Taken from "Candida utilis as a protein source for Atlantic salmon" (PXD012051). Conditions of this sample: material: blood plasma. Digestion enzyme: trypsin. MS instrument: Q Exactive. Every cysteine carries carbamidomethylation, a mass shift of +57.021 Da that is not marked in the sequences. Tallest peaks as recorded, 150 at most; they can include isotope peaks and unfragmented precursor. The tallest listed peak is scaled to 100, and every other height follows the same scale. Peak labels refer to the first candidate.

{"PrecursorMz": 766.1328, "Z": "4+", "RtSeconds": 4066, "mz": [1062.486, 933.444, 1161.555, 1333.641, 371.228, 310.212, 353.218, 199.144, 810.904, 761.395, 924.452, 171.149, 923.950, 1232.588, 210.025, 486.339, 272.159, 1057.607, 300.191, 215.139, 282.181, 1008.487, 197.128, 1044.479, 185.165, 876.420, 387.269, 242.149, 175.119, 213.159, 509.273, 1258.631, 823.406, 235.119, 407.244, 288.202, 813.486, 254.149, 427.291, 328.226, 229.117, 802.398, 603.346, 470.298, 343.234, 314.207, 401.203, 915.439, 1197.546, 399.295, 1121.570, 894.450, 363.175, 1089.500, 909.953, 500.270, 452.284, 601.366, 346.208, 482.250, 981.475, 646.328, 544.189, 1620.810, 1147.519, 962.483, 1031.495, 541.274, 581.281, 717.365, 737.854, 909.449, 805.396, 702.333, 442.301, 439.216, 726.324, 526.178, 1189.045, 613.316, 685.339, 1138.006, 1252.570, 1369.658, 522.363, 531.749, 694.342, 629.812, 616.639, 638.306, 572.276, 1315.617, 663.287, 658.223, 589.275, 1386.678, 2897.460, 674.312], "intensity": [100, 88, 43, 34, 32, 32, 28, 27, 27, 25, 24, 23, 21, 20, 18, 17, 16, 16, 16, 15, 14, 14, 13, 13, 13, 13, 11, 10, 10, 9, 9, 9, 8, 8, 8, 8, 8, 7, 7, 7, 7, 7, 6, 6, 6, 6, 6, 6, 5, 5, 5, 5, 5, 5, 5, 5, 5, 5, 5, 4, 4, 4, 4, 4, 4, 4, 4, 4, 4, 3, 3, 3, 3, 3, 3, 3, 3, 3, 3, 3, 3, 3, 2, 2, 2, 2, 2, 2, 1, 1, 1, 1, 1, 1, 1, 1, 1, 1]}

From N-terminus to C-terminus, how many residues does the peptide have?
Length: 27 residues.

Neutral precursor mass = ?
It comes to 3060.502 Da, via (m/z − 1.00728) × 4.

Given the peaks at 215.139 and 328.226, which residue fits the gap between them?
The spacing of 113.087 matches leucine or isoleucine (L/I), whose residue mass is 113.084.

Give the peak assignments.
b2-H2O 197.128, b2 215.139, b3-H2O 310.212, int(TLV) 314.207, b3 328.226, y3 346.208, int(PHQ) 363.175, a4 399.295, b4 427.291, y4 509.273, b5-H2O 522.363, int(PEPHQ) 589.275, int(PHQHL) 613.316, y11 2+ 629.812, y5 646.328, b18 3+ 685.339, y6 717.365, y26 4+ 737.854, y14-NH3 2+ 802.398, y14 2+ 810.904, y16-NH3 2+ 915.439, y16 2+ 923.950, y16 2+ 13C 924.452, y8-H2O 933.444, y17 2+ 981.475, y9 1008.487, y19 2+ 1089.500, y10 1121.570, y20-H2O 2+ 1138.006, y21 2+ 1197.546, y22-H2O 2+ 1252.570, y11 1258.631, y12-NH3 1369.658, y12 1386.678, y14 1620.810

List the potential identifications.
1. LTLVLQTDDTN(deam)PEPHQHLGFSAHYQAK, fairly high, 95%